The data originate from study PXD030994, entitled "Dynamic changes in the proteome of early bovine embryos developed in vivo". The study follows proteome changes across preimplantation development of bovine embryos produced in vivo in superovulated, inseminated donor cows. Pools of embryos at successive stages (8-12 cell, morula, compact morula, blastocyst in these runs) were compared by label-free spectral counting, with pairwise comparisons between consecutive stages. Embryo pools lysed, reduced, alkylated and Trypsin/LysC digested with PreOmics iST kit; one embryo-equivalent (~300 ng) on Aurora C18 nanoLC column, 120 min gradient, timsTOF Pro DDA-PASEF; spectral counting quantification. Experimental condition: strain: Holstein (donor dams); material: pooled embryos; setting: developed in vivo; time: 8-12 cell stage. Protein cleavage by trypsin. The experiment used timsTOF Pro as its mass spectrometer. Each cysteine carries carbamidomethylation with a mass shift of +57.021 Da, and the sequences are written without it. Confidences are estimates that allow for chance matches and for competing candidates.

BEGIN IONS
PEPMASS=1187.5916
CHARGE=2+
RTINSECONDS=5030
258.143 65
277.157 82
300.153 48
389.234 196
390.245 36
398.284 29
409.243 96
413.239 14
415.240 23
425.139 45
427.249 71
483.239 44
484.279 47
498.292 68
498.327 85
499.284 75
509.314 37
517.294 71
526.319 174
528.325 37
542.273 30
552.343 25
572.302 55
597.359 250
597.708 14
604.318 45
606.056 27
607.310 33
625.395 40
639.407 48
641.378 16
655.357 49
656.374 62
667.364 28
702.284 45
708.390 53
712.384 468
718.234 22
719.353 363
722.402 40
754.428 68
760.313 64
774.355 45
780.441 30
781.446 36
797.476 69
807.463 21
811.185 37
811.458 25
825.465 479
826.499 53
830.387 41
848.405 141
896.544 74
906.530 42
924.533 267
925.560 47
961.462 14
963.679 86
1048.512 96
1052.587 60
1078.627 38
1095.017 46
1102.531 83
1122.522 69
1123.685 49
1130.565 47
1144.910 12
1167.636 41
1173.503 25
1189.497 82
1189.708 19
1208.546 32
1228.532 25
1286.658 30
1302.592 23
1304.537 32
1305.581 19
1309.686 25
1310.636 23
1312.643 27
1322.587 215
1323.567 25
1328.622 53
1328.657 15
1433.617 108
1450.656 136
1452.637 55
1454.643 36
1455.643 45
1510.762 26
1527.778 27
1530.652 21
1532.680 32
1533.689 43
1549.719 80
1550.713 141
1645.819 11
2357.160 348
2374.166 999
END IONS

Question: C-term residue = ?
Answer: It is lysine (K).

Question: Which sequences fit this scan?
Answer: AVELLADIVQNCSLEDSQIEK - very high

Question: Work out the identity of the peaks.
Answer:
389.234  y3 +IEK
517.294  y4 +Q
604.318  y5 +S
719.353  y6 +D
848.405  y7 +E
961.462  y8 +L
1048.512  y9 +S
1208.546  y10 +C
1322.587  y11 +N
1450.656  y12 +Q
1549.719  y13 +V
1102.531  y19++
300.153  b3 +AVE
413.239  b4 +L
526.319  b5 +L
597.359  b6 +A
712.384  b7 +D
825.465  b8 +I
924.533  b9 +V
1052.587  b10 +Q
258.143  y2-H2O
499.284  y4-H2O
830.387  y7-H2O
1305.581  y11-NH3
1433.617  y12-NH3
1532.680  y13-NH3
807.463  b8-H2O
906.530  b9-H2O
498.327  a5
797.476  a8
896.544  a9
2374.166  precursor
1533.689  y13-NH3 isotope
1550.713  y13 isotope

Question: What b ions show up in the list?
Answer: b3, b4, b5, b6, b7, b8, b9 and b10.